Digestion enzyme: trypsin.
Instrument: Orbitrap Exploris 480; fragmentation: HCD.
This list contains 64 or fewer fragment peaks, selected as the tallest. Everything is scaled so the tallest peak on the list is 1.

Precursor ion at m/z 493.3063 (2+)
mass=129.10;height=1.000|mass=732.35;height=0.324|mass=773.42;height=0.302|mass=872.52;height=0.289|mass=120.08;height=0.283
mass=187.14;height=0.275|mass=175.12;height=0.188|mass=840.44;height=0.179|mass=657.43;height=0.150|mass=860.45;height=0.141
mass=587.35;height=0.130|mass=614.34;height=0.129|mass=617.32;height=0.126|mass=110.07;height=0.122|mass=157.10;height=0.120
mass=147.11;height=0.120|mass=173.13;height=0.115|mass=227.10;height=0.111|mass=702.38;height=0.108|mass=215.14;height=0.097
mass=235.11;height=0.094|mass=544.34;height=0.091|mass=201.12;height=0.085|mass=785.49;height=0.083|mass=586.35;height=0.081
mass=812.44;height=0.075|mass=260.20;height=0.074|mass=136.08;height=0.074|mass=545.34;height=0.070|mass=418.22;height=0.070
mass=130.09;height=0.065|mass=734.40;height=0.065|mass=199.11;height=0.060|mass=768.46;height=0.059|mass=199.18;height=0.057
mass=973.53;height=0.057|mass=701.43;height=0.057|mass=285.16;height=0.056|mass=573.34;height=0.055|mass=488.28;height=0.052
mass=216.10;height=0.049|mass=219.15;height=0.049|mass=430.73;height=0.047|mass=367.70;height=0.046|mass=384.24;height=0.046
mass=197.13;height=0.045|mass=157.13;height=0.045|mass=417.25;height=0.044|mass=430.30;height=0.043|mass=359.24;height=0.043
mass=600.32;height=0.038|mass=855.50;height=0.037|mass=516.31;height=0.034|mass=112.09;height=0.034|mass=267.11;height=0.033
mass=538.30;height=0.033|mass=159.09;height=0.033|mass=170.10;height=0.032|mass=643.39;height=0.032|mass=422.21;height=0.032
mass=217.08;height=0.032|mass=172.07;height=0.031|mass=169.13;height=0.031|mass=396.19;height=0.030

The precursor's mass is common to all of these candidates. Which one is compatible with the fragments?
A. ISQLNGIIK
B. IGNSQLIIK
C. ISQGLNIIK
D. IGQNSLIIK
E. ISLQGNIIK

A
b and y ions that find a matching peak: 8 for A, 4 for B, 6 for C, 3 for D and 6 for E.

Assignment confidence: 99%
Fragment ions:
129.10 y1-H2O
130.09 y1-NH3
147.11 y1
173.13 a2
201.12 b2
260.20 y2
430.30 y4
538.30 b5-H2O
544.34 y5
657.43 y6
768.46 y7-NH3
785.49 y7
855.50 y8-NH3
872.52 y8
Further peaks fit a co-eluting peptide: KMQEDFEGVLER, 3+, precursor 494.24. Ions: y1 175.12, y3 417.25, y4 516.31, y5 573.34, y6 702.38